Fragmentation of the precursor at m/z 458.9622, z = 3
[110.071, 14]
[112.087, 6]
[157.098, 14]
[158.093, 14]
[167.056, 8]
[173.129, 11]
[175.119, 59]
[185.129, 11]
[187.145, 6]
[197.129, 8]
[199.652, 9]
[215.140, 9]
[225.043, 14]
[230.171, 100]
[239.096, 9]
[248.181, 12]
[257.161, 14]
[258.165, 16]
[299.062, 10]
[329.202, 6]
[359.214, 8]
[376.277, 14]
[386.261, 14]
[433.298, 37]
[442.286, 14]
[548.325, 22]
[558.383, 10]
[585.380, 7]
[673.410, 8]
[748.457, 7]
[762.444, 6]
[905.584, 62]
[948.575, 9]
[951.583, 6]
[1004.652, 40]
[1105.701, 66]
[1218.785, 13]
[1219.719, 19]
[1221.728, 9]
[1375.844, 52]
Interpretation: GVITVK(tmt)DGK(tmt) - 0.99
Mods: a TMT 6/10/11-plex tag on K6 and a TMT 6/10/11-plex tag on K9
Calculated mass: 1373.8648 Da
Precursor error: -0.0 ppm
Bonds covered: 7 of 8
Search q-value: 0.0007
Source protein: 60 kDa heat shock protein, mitochondrial (HSPD1, P10809)
Location: 197-205
Taxon: Homo sapiens
What each peak is:
157.10	b2+
230.17	whole tag
376.28	y1+
433.30	y2+
548.33	y3+
558.38	internal TVK(tmt)
673.41	internal TVK(tmt)D
905.58	y4+
1004.65	y5+
1105.70	y6+
1218.79	y7+

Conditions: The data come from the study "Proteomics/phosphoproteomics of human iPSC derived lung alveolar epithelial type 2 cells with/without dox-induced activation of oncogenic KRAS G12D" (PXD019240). Source organism: Homo sapiens. Conditions of this sample: strain: iPSC line with NKX2-1 GFP and SFTPC tdTomato reporters; material: iPSC-derived alveolar epithelial type 2 cells; genotype: doxycycline-inducible KRAS G12D in AAVS1; extract: whole proteome; tmt mix: doxycycline vs vehicle. Digested with trypsin. Data were collected on Q Exactive HF-X. Fragment m/z values are singly charged equivalents where a charge could be assigned, and as recorded otherwise.